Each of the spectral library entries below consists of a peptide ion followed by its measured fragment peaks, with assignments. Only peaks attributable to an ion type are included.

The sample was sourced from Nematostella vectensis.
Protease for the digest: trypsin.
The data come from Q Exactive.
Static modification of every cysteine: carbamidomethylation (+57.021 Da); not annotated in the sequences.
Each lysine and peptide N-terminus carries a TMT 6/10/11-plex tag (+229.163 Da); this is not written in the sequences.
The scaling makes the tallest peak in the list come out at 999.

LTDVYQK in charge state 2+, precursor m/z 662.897
101.071 13 Imm-Q
136.075 34 Imm-Y
217.081 12 internal-TD
230.169 999 cleaved tag
292.128 11 internal-YQ
315.258 222 a1
316.149 21 internal-TDV
343.252 319 b1
376.274 297 y1
416.305 24 a2
444.300 100 b2
486.322 17 y2-H2O
504.332 204 y2
541.317 17 b3-H2O
559.326 731 b3
658.394 241 b4
667.394 279 y3
766.462 351 y4
793.461 40 a5
821.456 161 b5
864.459 13 y5-NH3
881.488 125 y5
921.522 30 a6
949.515 118 b6
982.536 288 y6
Confidence in the match: 0.99

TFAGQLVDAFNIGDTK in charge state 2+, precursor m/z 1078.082
120.079 71 Imm-F
230.167 999 cleaved tag
303.219 128 a1
331.213 319 b1
376.271 374 y1
450.286 83 a2
460.272 35 b2-H2O
477.317 951 y2
478.281 278 b2
521.322 74 a3
549.317 299 b3
592.344 116 y3
606.337 236 b4
649.363 377 y4
706.399 188 a5
734.394 644 b5
762.446 122 y5
819.481 95 a6
847.477 540 b6
876.487 146 y6
918.554 64 a7
946.543 450 b7
1023.556 150 y7
1061.569 551 b8
1094.591 631 y8
1132.605 113 b9
1192.589 72 y9-NH3
1209.616 503 y9
1279.677 43 b10
1308.683 165 y10
1393.716 64 b11
1421.765 83 y11
1506.796 58 b12
1606.847 44 y13
1677.875 44 y14
1678.847 83 b14
1824.941 35 y15
Confidence in the match: 0.99

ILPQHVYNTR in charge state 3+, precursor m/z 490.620
101.071 17 Imm-Q
110.071 999 Imm-H
112.087 40 Imm-R-NH3
136.075 56 Imm-Y
158.092 51 y1-NH3
175.118 266 y1
209.139 86 internal-HV-CO
226.118 43 internal-PQ
230.169 231 cleaved tag
237.134 44 internal-HV
259.139 43 y2-NH3
276.165 23 y2
278.112 22 internal-YN
315.258 62 a1
343.253 242 b1
373.182 35 y3-NH3
390.208 48 y3
428.342 29 a2
456.337 566 b2
536.244 25 y4-NH3
553.271 373 y4
553.387 51 b3
652.338 280 y5
653.452 95 a4
681.446 354 b4
772.369 17 y6-NH3
789.397 202 y6
790.510 30 a5
801.479 44 b5-NH3
818.505 78 b5
900.428 21 y7-NH3
917.456 17 y7
1014.506 37 y8
Confidence in the match: 0.99

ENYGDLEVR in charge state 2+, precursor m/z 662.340
102.055 110 Imm-E
112.087 64 Imm-R-NH3
136.075 51 Imm-Y
157.108 27 y1-H2O
158.092 162 y1-NH3
175.118 722 y1
201.122 34 internal-DL-CO
229.117 19 internal-DL
230.169 340 cleaved tag
243.133 57 internal-LE
257.159 158 y2-NH3
274.186 999 y2
331.216 132 a1
336.117 25 internal-YGD
359.211 219 b1
386.202 19 y3-NH3
403.228 30 y3
415.180 16 internal-GDLE
445.259 39 a2
450.160 22 internal-NYGD
473.253 165 b2
499.285 21 y4-NH3
516.312 589 y4
608.321 77 a3
631.338 23 y5
636.316 89 b3
688.359 58 y6
693.337 69 b4
791.336 35 b5-NH3
808.363 973 b5
851.421 66 y7
893.452 28 a6
921.446 248 b6
948.436 46 y8-NH3
965.463 174 y8
1022.494 102 a7
1032.480 17 b7-H2O
1050.490 473 b7
Confidence in the match: 0.99

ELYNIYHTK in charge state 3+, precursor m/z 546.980
110.071 599 Imm-H
136.075 999 Imm-Y
230.169 172 cleaved tag
239.113 40 internal-HT
273.133 23 internal-YH-CO
278.112 31 internal-YN
301.128 65 internal-YH
331.216 38 a1
359.211 111 b1
376.274 221 y1
391.196 13 internal-LYN
444.300 27 a2
459.311 42 y2-H2O
472.295 227 b2
477.321 496 y2
596.369 242 y3-H2O
607.362 27 a3
614.380 354 y3
635.357 244 b3
721.405 71 a4
749.400 633 b4
759.431 47 y4-H2O
777.442 107 y4
834.489 74 a5
862.483 187 b5
997.551 21 a6
1025.547 58 b6
Confidence in the match: 0.99